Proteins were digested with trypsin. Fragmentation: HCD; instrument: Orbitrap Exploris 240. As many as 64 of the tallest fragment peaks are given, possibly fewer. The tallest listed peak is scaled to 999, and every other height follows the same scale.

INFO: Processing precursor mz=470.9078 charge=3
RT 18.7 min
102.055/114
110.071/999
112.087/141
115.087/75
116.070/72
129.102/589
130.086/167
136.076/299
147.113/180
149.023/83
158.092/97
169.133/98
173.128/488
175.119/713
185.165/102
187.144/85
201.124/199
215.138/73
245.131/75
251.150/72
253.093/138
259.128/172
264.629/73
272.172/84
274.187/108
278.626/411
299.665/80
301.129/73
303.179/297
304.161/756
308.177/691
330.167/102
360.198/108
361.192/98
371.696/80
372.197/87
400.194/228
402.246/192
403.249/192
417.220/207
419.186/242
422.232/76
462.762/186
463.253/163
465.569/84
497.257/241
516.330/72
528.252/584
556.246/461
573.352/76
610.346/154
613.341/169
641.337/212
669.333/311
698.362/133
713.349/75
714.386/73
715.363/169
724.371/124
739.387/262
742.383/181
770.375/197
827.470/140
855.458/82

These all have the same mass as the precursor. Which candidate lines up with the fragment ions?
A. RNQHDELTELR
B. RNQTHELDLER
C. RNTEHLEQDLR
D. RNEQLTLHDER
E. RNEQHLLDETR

RNEQLTLHDER, listed as D. b and y ions with a match: 1 for A, 2 for B, 2 for C, 14 for D and 4 for E.

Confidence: 99%
Interpreted peaks: imm. E at 102.055; imm. H at 110.071; imm. R-17 at 112.087; y1-17 at 158.092; y1 at 175.119; int. LT-28 at 187.144; int. LT at 215.138; int. LH at 251.150; int. HD at 253.093; b4^2 at 264.629; y4^2 at 278.626; y2 at 304.161; b6^2 at 371.696; a3 at 372.197; b3 at 400.194; y3 at 419.186; y8-18^2 at 497.257; b4 at 528.252; y4 at 556.246; a5 at 613.341; b5 at 641.337; y5 at 669.333; a6 at 714.386; b6-18 at 724.371; b6 at 742.383; y6 at 770.375; a7 at 827.470; b7 at 855.458